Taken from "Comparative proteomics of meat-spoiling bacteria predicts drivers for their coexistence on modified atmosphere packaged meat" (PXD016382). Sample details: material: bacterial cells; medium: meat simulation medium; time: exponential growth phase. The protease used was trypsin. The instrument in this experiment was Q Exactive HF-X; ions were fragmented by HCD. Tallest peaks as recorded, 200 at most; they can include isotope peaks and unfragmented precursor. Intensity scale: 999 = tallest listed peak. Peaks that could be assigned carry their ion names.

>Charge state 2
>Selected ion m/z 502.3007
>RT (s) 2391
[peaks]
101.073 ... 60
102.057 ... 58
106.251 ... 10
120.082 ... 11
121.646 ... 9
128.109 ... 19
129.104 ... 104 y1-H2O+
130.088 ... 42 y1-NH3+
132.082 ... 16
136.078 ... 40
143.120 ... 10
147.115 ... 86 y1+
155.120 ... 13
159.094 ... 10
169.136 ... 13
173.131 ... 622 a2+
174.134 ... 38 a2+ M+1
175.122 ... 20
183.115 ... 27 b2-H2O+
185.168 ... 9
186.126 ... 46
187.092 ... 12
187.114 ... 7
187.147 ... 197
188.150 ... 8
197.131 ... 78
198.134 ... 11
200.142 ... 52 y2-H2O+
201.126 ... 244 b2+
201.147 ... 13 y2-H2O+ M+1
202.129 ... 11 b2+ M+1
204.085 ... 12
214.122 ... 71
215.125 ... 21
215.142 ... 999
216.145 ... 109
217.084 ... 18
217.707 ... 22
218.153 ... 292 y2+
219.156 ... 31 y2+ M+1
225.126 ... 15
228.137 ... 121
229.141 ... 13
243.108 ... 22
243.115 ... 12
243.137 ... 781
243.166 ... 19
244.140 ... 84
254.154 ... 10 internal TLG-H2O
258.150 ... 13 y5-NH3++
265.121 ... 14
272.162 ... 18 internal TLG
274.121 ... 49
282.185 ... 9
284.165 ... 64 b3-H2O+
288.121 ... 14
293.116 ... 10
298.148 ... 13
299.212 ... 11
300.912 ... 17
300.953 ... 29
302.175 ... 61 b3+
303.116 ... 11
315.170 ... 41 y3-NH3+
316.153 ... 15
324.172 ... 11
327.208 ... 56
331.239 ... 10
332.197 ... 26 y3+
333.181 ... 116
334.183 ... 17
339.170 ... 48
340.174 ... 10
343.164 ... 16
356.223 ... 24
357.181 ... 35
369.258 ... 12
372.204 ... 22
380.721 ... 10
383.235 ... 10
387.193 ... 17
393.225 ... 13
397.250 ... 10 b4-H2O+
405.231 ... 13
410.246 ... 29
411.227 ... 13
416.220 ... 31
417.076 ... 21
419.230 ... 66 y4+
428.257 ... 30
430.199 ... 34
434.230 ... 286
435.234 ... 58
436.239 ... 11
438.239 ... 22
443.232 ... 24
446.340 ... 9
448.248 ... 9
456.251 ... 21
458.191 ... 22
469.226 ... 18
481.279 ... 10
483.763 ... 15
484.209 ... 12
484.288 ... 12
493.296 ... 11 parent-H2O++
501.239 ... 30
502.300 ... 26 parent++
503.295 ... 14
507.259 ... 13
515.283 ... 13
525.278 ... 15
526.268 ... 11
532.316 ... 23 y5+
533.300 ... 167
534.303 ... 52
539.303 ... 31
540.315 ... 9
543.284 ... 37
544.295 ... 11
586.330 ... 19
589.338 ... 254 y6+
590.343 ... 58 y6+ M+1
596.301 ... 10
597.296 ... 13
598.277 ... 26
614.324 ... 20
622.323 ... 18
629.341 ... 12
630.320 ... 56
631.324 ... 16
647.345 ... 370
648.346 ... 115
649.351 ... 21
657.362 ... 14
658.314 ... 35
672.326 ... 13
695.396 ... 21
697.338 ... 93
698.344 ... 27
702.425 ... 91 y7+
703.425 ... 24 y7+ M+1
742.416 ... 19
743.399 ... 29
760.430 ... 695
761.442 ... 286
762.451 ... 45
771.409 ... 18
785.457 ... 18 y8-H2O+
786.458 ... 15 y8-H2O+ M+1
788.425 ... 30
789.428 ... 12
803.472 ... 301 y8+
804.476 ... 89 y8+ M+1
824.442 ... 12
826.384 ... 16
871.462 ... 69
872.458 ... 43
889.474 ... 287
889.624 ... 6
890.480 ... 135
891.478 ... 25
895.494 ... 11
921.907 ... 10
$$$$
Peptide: TVTLGLSNAK (confidence 99%)
Modified residues: none; Chemical formula: C43H78N12O15; Theoretical neutral mass: 1002.5710 Da; Error: +15.8 ppm; Explained intensity: 27%; Bonds covered: 8 of 9; Measured neutral mass: 1002.587 Da; Residues the ladder does not order: T1-V2
Looks chimeric with: IEINVTDAK (2+), giving b2+ 243.137, y3+ 333.181, b3+ 356.223, y4+ 434.230, y5+ 533.300, y6+ 647.345, y7+ 760.430, y8+ 889.474